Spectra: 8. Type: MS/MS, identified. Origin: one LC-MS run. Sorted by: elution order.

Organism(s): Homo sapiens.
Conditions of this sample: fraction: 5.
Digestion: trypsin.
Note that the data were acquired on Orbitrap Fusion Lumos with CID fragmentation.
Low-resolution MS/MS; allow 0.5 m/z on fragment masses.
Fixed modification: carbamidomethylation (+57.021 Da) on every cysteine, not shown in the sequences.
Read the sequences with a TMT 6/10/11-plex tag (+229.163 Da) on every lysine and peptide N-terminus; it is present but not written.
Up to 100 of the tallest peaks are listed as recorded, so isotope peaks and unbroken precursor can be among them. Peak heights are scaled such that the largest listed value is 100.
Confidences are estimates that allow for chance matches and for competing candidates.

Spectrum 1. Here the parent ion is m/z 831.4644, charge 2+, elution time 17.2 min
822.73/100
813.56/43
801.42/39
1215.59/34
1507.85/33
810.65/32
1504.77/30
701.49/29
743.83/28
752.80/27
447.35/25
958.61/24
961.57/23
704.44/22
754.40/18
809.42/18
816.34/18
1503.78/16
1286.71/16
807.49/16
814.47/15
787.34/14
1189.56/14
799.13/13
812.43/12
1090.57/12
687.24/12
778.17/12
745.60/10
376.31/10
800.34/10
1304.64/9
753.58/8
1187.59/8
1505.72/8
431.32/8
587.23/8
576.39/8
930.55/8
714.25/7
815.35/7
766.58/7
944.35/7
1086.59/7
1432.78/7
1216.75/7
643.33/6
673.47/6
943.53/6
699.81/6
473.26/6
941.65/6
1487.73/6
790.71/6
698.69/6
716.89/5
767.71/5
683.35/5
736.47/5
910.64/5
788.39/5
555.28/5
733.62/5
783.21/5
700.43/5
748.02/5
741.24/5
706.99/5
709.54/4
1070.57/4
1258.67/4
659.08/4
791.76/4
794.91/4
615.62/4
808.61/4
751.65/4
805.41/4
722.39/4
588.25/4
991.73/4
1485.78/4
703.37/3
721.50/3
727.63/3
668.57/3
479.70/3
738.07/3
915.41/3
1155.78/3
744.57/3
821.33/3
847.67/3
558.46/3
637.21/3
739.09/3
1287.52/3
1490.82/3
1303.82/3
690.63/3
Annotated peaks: 376.31 y1, 447.35 y2, 473.26 b2, 558.46 y3-H2O, 576.39 y3, 683.35 b4-H2O, 701.49 b4, 704.44 y4, 812.43 b5-NH3, 822.73 precursor-H2O^2+, 930.55 a6, 943.53 y6-H2O, 958.61 b6, 961.57 y6, 1086.59 b7, 1090.57 y7, 1189.56 y8, 1215.59 b8, 1216.75 b8 isotope, 1258.67 a9, 1286.71 b9, 1287.52 b9 isotope
Peptide candidates: {"SRVEQEQEAK": "99%"}

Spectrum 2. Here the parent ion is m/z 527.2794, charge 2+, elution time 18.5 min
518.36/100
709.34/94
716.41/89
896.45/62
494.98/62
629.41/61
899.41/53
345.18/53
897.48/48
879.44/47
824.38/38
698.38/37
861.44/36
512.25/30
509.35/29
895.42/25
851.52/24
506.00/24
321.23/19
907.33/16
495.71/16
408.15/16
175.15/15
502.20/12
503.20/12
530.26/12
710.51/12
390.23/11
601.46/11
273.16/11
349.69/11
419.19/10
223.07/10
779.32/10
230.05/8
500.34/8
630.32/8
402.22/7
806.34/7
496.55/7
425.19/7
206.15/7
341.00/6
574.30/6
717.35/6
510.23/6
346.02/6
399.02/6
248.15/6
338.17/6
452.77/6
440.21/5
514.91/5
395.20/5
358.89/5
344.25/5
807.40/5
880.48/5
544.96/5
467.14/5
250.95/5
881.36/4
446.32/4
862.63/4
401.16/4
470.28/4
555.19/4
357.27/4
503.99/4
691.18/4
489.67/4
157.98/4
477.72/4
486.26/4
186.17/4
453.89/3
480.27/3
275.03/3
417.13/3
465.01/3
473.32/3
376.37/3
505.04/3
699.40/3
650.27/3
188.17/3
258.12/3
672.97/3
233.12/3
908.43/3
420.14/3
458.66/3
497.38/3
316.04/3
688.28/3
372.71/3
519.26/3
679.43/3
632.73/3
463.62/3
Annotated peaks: 175.15 y1, 321.23 y2-NH3, 338.17 y2, 345.18 b1, 402.22 b2, 408.15 y3-NH3, 425.19 y3, 502.20 a3, 512.25 b3-H2O, 518.36 precursor-H2O^2+, 530.26 b3, 629.41 b4, 630.32 b4 isotope, 698.38 b5-H2O, 709.34 y6, 710.51 y6 isotope, 716.41 b5, 717.35 b5 isotope, 861.44 b6-H2O, 862.63 b6-H2O isotope, 879.44 b6, 880.48 b6 isotope
Peptide candidates: {"DGQVSYR": "99%"}

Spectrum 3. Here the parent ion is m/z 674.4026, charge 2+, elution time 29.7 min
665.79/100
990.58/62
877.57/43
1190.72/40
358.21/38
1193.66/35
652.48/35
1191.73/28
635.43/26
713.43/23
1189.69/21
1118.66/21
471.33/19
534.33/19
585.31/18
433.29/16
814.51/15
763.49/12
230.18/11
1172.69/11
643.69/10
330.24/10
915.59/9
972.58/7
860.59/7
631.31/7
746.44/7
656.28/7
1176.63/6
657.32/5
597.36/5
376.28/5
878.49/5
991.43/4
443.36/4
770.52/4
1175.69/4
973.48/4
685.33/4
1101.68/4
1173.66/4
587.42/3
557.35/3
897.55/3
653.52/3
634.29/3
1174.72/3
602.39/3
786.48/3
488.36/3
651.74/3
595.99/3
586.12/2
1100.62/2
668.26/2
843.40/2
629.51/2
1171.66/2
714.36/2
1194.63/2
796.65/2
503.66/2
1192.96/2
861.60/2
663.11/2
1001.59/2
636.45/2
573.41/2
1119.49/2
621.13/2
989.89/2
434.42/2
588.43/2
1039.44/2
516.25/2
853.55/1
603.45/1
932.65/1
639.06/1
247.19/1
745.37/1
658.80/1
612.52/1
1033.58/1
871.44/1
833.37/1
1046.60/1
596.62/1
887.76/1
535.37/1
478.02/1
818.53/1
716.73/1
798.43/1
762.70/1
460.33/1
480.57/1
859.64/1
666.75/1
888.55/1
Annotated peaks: 330.24 a1, 358.21 b1, 376.28 y1, 433.29 y2, 434.42 y2 isotope, 443.36 a2, 471.33 b2, 534.33 y3, 535.37 y3 isotope, 557.35 a3, 585.31 b3, 586.12 b3 isotope, 635.43 y4, 636.45 y4 isotope, 665.79 precursor-H2O^2+, 713.43 b4, 714.36 b4 isotope, 746.44 y5-NH3, 763.49 y5, 786.48 a5, 814.51 b5, 877.57 y6, 878.49 y6 isotope, 897.55 b6-H2O, 915.59 b6, 990.58 y7, 991.43 y7 isotope
Peptide candidates: {"QLNQTTGK": "99%"}

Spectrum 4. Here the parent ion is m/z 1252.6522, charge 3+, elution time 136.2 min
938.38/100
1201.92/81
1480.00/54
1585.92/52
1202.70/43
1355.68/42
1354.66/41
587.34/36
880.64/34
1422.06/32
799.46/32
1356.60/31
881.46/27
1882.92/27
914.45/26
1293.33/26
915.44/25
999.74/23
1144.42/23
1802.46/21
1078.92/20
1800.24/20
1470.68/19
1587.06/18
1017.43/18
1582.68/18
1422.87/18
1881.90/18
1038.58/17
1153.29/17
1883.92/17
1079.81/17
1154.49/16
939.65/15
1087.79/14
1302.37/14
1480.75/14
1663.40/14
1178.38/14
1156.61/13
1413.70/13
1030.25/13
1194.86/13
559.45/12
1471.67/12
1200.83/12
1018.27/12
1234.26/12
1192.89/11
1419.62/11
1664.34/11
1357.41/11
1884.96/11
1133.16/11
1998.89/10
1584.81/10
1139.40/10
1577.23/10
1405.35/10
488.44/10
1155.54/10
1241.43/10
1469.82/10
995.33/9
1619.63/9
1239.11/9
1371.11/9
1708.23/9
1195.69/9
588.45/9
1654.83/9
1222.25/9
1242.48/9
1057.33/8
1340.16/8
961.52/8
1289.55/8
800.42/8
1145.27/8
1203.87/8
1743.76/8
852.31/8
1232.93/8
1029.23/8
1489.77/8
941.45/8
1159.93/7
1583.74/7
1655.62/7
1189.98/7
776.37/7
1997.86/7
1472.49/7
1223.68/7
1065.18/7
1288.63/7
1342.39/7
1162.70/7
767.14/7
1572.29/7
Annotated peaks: 587.34 b4, 588.45 b4 isotope, 799.46 b6, 800.42 b6 isotope, 880.64 b12^2+, 914.45 b7, 938.38 b13^2+, 941.45 y16^2+, 1017.43 y8, 1018.27 y8 isotope, 1029.23 b15-H2O^2+, 1057.33 y25^3+, 1087.79 b16^2+, 1144.42 b17^2+, 1156.61 b9-H2O, 1192.89 b18-H2O^2+, 1201.92 b18^2+, 1223.68 y10-H2O, 1241.43 y10, 1242.48 y10 isotope, 1354.66 y11, 1355.68 y11 isotope, 1422.06 y22^2+, 1469.82 y12, 1582.68 y13, 1583.74 y13 isotope, 1881.90 y16
Peptide candidates: {"NSGVPDDIFKLDDLSVLDLSHNQLTECPR": "90%"}

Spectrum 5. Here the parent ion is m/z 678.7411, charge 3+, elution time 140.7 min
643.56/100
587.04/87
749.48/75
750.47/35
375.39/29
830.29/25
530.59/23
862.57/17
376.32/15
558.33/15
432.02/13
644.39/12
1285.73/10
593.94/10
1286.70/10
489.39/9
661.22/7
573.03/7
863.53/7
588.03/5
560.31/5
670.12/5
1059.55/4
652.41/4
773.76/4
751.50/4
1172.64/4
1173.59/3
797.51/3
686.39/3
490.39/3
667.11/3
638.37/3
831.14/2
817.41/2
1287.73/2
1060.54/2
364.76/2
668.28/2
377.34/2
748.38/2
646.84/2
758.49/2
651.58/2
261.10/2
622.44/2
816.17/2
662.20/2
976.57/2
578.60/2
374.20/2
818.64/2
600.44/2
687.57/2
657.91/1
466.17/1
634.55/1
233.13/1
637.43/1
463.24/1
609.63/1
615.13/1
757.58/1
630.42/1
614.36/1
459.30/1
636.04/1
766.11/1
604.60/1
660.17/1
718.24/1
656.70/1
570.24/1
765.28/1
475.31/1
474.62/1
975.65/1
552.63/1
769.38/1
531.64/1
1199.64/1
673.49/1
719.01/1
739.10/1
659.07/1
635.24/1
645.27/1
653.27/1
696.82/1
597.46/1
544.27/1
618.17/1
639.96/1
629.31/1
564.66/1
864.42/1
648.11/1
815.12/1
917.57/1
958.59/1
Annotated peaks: 375.39 y4^2+, 376.32 y1, 377.34 y1 isotope, 432.02 y5^2+, 489.39 y2, 490.39 y2 isotope, 530.59 b7^2+, 587.04 b8^2+, 643.56 b9^2+, 652.41 y3, 653.27 y3 isotope, 686.39 b4, 687.57 b4 isotope, 749.48 y4, 750.47 y4 isotope, 817.41 b5, 830.29 b12^2+, 862.57 y5, 863.53 y5 isotope, 1059.55 b7, 1060.54 b7 isotope, 1172.64 b8, 1173.59 b8 isotope, 1285.73 b9, 1286.70 b9 isotope
Peptide candidates: {"ETIIMNQILPYIK": "99%"}

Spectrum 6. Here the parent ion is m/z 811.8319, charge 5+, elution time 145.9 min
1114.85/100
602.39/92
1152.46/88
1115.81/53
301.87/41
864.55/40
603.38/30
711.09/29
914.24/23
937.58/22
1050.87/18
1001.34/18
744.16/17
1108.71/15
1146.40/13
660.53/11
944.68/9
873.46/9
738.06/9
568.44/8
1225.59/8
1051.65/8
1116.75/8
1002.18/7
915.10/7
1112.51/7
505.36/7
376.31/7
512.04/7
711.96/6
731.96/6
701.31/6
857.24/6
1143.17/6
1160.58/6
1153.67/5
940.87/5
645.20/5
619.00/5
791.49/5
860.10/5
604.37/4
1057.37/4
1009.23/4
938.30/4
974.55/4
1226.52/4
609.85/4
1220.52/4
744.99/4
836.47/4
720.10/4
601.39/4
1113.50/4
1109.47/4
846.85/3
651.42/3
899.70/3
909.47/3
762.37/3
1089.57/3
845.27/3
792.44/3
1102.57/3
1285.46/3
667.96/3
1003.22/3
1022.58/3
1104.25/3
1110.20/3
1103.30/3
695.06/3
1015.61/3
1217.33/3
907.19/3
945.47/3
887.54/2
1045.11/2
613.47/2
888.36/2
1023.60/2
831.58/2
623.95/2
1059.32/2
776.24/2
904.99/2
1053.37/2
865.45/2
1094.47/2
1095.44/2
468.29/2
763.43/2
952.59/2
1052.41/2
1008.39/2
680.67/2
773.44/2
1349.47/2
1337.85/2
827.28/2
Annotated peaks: 301.87 y3^2+, 376.31 y1, 505.36 y2, 568.44 b8^2+, 602.39 y3, 603.38 y3 isotope, 744.16 b5-H2O or y11^2+, 762.37 b5, 763.43 b5 isotope, 873.46 y21^3+, 887.54 y6, 909.47 b6, 914.24 y14^2+, 944.68 b15^2+, 1001.34 b16^2+, 1022.58 b7, 1023.60 b7 isotope, 1050.87 b17^2+, 1114.85 b18^2+
Peptide candidates: {"CSEGVFLLTTTPRPVIVEPLEQLDDEDGLPEK": "99%"}

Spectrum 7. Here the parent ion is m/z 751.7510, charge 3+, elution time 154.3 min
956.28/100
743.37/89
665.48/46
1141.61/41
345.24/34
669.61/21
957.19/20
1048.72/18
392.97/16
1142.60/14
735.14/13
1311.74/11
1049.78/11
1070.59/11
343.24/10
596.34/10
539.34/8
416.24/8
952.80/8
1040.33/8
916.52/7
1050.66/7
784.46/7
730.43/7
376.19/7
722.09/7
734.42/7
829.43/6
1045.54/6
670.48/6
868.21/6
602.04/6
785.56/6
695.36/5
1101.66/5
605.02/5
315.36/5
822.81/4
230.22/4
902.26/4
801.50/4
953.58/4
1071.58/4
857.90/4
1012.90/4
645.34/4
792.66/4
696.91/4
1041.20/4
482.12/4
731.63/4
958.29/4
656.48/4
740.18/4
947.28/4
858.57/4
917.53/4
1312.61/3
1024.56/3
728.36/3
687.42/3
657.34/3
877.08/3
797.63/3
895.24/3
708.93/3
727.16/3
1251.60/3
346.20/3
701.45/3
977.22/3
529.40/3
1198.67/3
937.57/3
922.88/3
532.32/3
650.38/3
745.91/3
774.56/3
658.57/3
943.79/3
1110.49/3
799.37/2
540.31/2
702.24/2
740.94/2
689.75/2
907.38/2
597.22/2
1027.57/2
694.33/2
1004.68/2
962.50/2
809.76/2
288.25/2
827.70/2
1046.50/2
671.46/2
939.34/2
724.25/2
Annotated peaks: 343.24 b1, 532.32 y2, 539.34 b3, 540.31 b3 isotope, 596.34 y8-NH3^2+ or y8-H2O^2+, 669.61 y9^2+, 774.56 y4, 801.50 b5, 916.52 b6, 917.53 b6 isotope, 937.57 y5, 956.28 y14^2+, 1024.56 y6, 1045.54 b7, 1046.50 b7 isotope
Peptide candidates: {"LPVMMDEALSYLEKR": "99%"}

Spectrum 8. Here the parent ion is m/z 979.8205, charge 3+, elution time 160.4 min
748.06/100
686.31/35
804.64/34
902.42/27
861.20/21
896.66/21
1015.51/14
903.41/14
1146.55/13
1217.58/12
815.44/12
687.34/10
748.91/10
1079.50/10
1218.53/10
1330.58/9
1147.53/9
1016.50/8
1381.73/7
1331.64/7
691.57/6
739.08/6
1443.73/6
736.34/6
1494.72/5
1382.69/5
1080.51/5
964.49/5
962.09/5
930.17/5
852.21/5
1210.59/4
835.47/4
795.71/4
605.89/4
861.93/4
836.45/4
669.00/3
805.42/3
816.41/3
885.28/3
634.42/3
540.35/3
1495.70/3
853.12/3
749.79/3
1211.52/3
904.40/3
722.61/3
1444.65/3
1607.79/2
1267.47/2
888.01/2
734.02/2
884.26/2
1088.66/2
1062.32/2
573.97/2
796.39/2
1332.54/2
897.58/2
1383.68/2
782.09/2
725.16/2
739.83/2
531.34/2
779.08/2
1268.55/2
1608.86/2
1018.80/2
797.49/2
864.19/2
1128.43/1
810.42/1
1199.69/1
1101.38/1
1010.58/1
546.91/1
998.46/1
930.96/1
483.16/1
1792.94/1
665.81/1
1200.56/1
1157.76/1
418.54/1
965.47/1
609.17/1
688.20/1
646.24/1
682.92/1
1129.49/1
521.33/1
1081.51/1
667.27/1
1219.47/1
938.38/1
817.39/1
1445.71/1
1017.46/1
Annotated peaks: 573.97 y9^2+, 686.31 y5, 687.34 y5 isotope, 722.61 y12^2+, 736.34 b5, 748.06 b12^2+, 804.64 b13^2+, 815.44 y6, 816.41 y6 isotope, 835.47 b6, 861.20 b14^2+, 896.66 b15^2+, 902.42 y7, 903.41 y7 isotope, 930.17 y16^2+, 962.09 b16^2+, 964.49 b7, 965.47 b7 isotope, 1015.51 y8, 1016.50 y8 isotope, 1079.50 b8, 1080.51 b8 isotope, 1146.55 y9, 1147.53 y9 isotope, 1210.59 b9, 1211.52 b9 isotope, 1217.58 y10, 1218.53 y10 isotope, 1267.47 b10, 1268.55 b10 isotope, 1330.58 y11, 1331.64 y11 isotope, 1381.73 b11, 1382.69 b11 isotope, 1443.73 y12, 1444.65 y12 isotope, 1494.72 b12, 1495.70 b12 isotope, 1607.79 b13, 1608.86 b13 isotope
Peptide candidates: {"YGASQVEDMGNIILAMISEPYNHR": "99%"}